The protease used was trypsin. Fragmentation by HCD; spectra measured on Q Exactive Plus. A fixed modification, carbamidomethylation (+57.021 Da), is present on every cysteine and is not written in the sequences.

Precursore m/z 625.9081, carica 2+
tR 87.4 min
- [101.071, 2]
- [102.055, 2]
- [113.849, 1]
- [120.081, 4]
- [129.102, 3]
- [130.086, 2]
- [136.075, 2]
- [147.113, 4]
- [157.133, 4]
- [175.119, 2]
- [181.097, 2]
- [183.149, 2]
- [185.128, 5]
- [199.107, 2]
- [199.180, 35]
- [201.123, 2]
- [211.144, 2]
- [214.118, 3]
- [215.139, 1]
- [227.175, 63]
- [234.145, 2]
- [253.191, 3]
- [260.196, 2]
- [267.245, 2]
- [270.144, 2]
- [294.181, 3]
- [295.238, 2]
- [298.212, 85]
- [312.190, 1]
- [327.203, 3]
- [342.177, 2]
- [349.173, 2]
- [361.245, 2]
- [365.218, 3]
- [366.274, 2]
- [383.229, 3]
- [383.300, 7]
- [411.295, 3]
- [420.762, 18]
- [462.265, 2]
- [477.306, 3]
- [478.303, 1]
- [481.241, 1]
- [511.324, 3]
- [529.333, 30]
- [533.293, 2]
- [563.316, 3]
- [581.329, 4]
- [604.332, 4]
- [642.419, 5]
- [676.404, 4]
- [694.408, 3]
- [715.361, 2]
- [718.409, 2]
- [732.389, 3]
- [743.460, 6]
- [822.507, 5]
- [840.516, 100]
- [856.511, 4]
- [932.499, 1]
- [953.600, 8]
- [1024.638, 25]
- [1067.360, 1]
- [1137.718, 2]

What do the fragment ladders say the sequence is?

The 2+ precursor at m/z 625.9081 corresponds to a neutral mass of 1249.802 Da.

y ions: C-terminus first, starting mass water plus a proton (19.018):
y1 147.113: +128.095 = K
y2 260.196: +113.083 = L/I
y3 361.245: +101.049 = T
y5 529.333: +168.088 = tentatively A + P, order unknown
y6 642.419: +113.086 = L/I
y7 743.460: +101.041 = T
y8 840.516: +97.056 = P
y9 953.600: +113.084 = L/I
y10 1024.638: +71.038 = A
y11 1137.718: +113.080 = L/I
Subtract the last y ion from the whole peptide (MH+): 113.09 = L/I

Reading the b ions from the N-terminus, with a proton (1.007) as the start:
b2 227.175: +226.168 = a mass that would fit L/I + L/I
b3 298.212: +71.037 = A
b4 411.295: +113.083 = L/I

Result: LLALPTL[168.088 Da]TLK, incomplete where a mass is shown. I and L are not distinguished.

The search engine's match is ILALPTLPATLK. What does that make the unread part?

The gap of 168.088 is PA, calculated 168.090.
Peptide mass: 1249.801 Da (calculated).

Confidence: very high, 99%
Peak identities: y1 +K = 147.113; y2 +L = 260.196; y3 +T = 361.245; y5 +PA = 529.333; y6 +L = 642.419; y7 +T = 743.460; y8 +P = 840.516; y8++ = 420.762; y9 +L = 953.600; y9++ = 477.306; y10 +A = 1024.638; y11 +L = 1137.718; b2 +IL = 227.175; b3 +A = 298.212; b4 +L = 411.295; y1-H2O = 129.102; y1-NH3 = 130.086; y5-H2O = 511.324; y8-H2O = 822.507; a2 = 199.180; a4 = 383.300; int LA-CO = 157.133; int PT-H2O = 181.097; int LP-CO = 183.149; int LA = 185.128; int PT = 199.107; int LP = 211.144; int TL = 215.139; int PAT = 270.144; int LPT-H2O = 294.181; int LPT = 312.190; int ALPT = 383.229; int PTLPAT = 581.329